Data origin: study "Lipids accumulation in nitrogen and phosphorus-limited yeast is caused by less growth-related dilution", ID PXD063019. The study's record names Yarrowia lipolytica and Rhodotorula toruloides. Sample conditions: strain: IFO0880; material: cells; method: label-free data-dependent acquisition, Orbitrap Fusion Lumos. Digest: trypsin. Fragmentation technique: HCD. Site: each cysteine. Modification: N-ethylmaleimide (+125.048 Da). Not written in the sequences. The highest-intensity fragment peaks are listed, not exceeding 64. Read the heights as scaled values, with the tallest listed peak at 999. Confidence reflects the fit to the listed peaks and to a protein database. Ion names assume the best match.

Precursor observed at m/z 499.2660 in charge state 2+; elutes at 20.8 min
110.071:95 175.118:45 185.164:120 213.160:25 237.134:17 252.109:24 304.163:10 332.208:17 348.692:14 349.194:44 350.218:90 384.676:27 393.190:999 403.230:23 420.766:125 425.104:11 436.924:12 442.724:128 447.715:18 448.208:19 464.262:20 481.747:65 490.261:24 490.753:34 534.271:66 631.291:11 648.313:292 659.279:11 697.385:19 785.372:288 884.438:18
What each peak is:
175.118	y1
304.163	y2
403.230	y3
534.271	y4
648.313	y5
785.372	y6
393.190	y6 2+
884.438	y7
442.724	y7 2+
213.160	b2
350.218	b3
464.262	b4
631.291	y5-NH3
384.676	y6-NH3 2+
332.208	b3-H2O
185.164	a2
490.261	precursor-H2O 2+
490.753	precursor-NH3 2+
237.134	int. VH
252.109	int. HN
110.071	immonium H
Sequence: LVHNMVER - firm, 99%
PTMs: none; Elemental formula: C42H72N14O12S; Calculated monoisotopic mass: 996.5175 Da; Error: -0.0 ppm; Backbone bonds with an ion: 7 of 7; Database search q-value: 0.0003; Neutral mass: 996.517 Da; Residues whose order the peaks leave open: none